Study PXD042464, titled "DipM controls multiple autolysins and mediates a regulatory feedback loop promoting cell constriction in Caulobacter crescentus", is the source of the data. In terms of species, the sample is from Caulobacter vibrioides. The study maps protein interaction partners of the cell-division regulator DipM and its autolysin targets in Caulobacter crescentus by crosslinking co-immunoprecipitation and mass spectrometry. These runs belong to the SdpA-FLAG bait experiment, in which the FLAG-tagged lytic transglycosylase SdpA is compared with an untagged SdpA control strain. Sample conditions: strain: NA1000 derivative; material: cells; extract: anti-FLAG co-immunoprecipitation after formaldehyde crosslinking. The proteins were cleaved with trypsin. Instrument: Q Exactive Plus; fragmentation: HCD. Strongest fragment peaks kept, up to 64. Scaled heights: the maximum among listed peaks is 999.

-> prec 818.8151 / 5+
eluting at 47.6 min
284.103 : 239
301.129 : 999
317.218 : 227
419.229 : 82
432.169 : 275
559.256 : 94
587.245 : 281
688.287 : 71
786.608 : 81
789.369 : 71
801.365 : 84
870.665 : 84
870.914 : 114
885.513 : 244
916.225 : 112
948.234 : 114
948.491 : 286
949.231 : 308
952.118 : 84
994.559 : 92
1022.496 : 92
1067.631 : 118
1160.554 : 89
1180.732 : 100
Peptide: YHMGASSDREFDDNKVHLSLTANPSHLEIVNPVVIGK
Match confidence: uncertain
Precursor neutral mass: 4089.039 Da
Ion assignments: y3 (317.22) | y11 (1180.73) | y19++ (994.56) | b2 (301.13) | b3 (432.17)